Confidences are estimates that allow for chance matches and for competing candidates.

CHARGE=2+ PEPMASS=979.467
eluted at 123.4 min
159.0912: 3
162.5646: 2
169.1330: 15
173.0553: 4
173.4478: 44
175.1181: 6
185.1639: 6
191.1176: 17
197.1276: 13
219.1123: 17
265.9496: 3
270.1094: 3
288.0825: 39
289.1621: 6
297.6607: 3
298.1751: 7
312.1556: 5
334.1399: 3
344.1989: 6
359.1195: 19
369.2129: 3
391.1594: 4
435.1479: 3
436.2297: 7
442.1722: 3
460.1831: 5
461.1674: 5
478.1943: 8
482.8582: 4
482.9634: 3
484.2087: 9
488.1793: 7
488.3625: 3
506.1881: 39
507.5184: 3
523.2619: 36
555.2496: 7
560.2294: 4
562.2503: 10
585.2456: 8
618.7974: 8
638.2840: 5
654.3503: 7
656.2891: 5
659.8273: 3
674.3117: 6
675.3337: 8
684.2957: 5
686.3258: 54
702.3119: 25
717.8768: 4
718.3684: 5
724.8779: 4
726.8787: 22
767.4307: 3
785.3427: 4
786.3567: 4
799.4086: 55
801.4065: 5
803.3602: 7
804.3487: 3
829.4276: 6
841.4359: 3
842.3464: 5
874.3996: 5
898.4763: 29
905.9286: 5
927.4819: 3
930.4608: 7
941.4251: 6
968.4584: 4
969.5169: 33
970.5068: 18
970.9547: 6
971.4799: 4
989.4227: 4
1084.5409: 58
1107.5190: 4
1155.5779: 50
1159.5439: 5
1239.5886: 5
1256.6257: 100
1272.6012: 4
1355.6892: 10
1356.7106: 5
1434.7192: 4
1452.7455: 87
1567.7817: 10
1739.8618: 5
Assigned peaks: 1256.6257 y11; 1452.7455 y13; 1084.5409 y9; 799.4086 y6; 686.3258 y5; 1155.5779 y10; 506.1881 b5; 288.0825 internal N(deam)GD; 523.2619 y4; 969.5169 y8; 898.4763 y7; 702.3119 b7; 726.8787 y13(2+); 359.1195 internal AN(deam)GD; 219.1123 b2; 191.1176 a2; 169.1330 internal PV-CO; 197.1276 internal PV; 1567.7817 y14; 1355.6892 y12; 478.1943 a5; 436.2297 y3; 803.3602 b8; 488.1793 b5-H2O; 298.1751 internal PVT; 674.3117 a7; 175.1181 y1; 970.9547 precursor-NH3(2+); 289.1621 y2; 874.3996 b9; 718.3684 y13-NH3(2+); 905.9286 y17(2+); 312.1556 internal DPV; 1239.5886 y11-NH3; 684.2957 b7-H2O; 717.8768 y13-H2O(2+); 1272.6012 b13; 989.4227 b10; 173.0553 internal N(deam)G; 1434.7192 y13-H2O; 785.3427 b8-H2O; 391.1594 b4; 270.1094 internal GDP; 334.1399 b3; 369.2129 internal PVTA
ID: FAN(deam)GDPVTADAVIYSFNR, high, 99%
PTMs: deamidation on N3 | Formula: C88H128N22O29 | Matched intensity: 76% | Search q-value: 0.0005 | Source protein: ABC transporter, substrate-binding protein, family 5 (CLOSTASPAR_00787, C0CUY6) | Species: [Clostridium] asparagiforme | Neutral mass: 1956.919 Da | Stretches of unproven order: none

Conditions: Conditions of this sample: material: cell lysate; treatment: vehicle (DMSO); time: 4 h. The digestion used trypsin. MS instrument: Orbitrap Fusion.